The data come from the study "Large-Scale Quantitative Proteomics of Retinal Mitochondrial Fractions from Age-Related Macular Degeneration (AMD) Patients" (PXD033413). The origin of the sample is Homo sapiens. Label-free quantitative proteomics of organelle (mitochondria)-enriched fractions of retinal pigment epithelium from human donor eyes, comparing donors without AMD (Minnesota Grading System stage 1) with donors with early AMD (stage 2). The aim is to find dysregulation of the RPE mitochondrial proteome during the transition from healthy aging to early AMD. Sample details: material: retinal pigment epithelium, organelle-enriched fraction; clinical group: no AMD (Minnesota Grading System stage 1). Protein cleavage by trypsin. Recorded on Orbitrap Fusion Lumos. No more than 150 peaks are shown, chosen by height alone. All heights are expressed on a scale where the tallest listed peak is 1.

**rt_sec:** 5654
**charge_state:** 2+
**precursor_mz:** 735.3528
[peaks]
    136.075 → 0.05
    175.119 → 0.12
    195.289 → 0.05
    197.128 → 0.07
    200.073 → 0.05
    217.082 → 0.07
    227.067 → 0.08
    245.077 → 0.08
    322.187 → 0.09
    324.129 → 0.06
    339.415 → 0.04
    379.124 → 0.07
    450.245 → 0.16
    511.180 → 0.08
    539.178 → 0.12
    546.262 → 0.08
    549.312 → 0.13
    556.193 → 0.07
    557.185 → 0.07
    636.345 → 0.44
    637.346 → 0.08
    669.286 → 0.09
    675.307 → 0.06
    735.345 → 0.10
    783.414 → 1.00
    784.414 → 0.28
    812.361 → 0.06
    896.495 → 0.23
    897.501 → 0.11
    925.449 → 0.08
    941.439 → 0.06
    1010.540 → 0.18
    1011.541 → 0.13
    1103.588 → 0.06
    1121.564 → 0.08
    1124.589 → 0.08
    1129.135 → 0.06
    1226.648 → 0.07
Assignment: EDTNNLFSVQFR
How sure: 99%
Not ruled out: none found
Molecular formula: C64H96N18O22
Calculated mass: 1468.6947 Da
Cleavages seen: 10 of 11
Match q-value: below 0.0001
Organism: Homo sapiens
Peak identities: 175.119 -> y1+, 217.082 -> a2+, 227.067 -> b2-H2O+, 245.077 -> b2+, 322.187 -> y2+, 450.245 -> y3+, 549.312 -> y4+, 556.193 -> b5-H2O+, 557.185 -> b5-NH3+, 636.345 -> y5+, 637.346 -> y5+ M+1, 669.286 -> b6-H2O+, 783.414 -> y6+, 784.414 -> y6+ M+1, 896.495 -> y7+, 897.501 -> y7+ M+1, 1010.540 -> y8+, 1011.541 -> y8+ M+1, 1124.589 -> y9+